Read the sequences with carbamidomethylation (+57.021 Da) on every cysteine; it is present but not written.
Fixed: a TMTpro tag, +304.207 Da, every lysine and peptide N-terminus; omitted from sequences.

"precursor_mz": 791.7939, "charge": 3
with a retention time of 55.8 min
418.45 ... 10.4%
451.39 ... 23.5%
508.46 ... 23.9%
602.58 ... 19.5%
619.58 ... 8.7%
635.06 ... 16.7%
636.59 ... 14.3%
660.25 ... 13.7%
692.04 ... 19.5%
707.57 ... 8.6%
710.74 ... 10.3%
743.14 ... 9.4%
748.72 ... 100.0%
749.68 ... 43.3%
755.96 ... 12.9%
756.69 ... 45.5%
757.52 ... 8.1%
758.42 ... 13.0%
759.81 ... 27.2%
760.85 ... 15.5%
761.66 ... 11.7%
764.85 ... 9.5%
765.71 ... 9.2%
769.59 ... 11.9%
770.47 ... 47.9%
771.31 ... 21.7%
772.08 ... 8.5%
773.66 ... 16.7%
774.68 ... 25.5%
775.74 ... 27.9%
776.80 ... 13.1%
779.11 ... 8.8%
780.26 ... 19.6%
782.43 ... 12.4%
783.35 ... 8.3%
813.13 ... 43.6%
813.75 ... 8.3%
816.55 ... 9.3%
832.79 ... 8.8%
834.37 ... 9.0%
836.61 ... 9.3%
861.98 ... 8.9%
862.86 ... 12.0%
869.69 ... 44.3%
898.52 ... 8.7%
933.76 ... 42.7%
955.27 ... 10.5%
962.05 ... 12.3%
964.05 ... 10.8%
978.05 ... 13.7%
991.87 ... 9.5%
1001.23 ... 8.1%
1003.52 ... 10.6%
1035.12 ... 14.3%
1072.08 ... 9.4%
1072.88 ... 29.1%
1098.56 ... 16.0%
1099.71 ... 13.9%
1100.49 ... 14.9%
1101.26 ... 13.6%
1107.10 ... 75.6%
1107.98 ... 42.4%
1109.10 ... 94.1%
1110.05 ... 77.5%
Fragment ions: b7++ 756.69 | b9++ 869.69 | b8++ 813.13 | b10++ 933.76 | y2+ 508.46 | y1+ 451.39 | b6++ 692.04 | b5++ 635.06 | y3+ 636.59 | b11++ 962.05 | y8++ 769.59 | y11++ 955.27 | y6+ 991.87 | b4+ 836.61 | y9++ 834.37 | y10++ 898.52 | b3+ 707.57
Candidates, best first:
- CLEEKNEILQGK - 99%
Theoretical neutral mass: 2372.3555 Da
Explained intensity: 26%
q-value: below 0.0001
Organism: Homo sapiens
Residues the ladder does not order: none

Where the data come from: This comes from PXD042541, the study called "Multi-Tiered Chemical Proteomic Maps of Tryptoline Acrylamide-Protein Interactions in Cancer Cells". Source species: Homo sapiens. Sample details: strain: Ramos; material: cells. Proteins were subjected to digestion with trypsin. Fragmentation used: CID. MS2 resolution: low (0.5 m/z tolerance).